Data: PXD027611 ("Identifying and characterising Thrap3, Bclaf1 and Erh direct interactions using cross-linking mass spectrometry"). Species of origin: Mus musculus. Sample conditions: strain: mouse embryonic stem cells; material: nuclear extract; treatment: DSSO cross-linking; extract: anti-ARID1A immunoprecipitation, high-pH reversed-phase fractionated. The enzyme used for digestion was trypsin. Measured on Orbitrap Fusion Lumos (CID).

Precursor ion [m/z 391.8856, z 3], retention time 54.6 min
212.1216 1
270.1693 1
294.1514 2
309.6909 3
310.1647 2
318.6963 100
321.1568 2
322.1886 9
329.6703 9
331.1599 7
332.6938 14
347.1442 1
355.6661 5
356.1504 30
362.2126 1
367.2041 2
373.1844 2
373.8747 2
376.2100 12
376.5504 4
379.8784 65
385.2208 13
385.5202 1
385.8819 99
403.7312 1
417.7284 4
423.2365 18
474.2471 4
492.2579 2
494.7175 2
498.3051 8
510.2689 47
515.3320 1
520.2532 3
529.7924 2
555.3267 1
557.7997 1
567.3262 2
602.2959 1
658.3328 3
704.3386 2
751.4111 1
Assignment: RIDIS(-h2o)PSTFR, 70%; or RIDISPS(-h2o)TFR, 15%
Localization is not certain.
Peaks accounted for, taking the likeliest candidate: 212.1216 = y3 2+; 322.1886 = y2; 329.6703 = y6-H2O 2+; 332.6938 = b6 2+; 376.2100 = b7 2+; 385.2208 = b3; 385.8819 = p-H2O 3+; 417.7284 = b8-H2O 2+; 423.2365 = y3; 492.2579 = y4-H2O; 498.3051 = b4; 510.2689 = y4; 567.3262 = b5; 658.3328 = y6-H2O; 751.4111 = b7